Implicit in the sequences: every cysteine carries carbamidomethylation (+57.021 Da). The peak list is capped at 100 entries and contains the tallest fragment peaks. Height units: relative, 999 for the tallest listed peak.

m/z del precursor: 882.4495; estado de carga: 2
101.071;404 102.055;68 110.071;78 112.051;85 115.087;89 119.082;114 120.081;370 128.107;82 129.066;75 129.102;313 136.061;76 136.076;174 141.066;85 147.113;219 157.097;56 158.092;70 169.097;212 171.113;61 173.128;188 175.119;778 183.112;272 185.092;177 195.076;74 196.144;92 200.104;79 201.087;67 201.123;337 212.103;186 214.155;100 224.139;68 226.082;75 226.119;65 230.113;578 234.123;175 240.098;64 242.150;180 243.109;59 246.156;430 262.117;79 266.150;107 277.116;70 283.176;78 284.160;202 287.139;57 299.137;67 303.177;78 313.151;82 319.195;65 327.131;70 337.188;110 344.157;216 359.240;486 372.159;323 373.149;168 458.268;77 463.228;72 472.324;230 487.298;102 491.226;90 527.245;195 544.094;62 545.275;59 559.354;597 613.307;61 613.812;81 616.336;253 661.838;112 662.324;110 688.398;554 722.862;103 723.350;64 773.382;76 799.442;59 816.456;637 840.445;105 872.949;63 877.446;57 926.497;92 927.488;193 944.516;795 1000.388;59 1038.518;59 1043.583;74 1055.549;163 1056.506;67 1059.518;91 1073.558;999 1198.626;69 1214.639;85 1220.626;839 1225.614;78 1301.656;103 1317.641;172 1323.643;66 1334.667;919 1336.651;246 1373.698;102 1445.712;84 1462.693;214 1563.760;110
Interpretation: VTTQNFEQQESLLAR [secure]
Modified residues: none | Chemical formula: C75H122N22O27 | Cleavages seen: 12 of 14 | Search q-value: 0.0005 | Protein match: Uncharacterized protein (D9Q98_006166, A0A9D4Z0M0) | Residues: 196-210 | Order not fixed by the main ion series: V1-T2, T3-Q4
Marked peaks: immonium Q at 101.071; immonium E at 102.055; immonium F at 120.081; y1-NH3 at 158.092; a2 at 173.128; y1 at 175.119; b2-H2O at 183.112; b2 at 201.123; internal TQ-H2O at 212.103; internal TQ at 230.113; internal NF-CO at 234.123; internal QN at 243.109; y2 at 246.156; internal NF at 262.117; internal FE at 277.116; b3-H2O at 284.160; internal TQN at 344.157; y3 at 359.240; y4 at 472.324; internal TQNF at 491.226; b5-NH3 at 527.245; y5 at 559.354; y6 at 688.398; y12-H2O^2+ at 722.862; y12-NH3^2+ at 723.350; y13-H2O^2+ at 773.382; y7 at 816.456; y8-H2O at 926.497; y8-NH3 at 927.488; y8 at 944.516; y9-H2O at 1055.549; y9 at 1073.558; y10 at 1220.626; y11-NH3 at 1317.641; y11 at 1334.667; y12-NH3 at 1445.712

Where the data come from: The material is from Chlorella vulgaris. Sample conditions: material: whole cells; treatment: spark discharge; extract: pellet; time: directly processed. The protease here was trypsin. Acquisition: HCD on Q Exactive.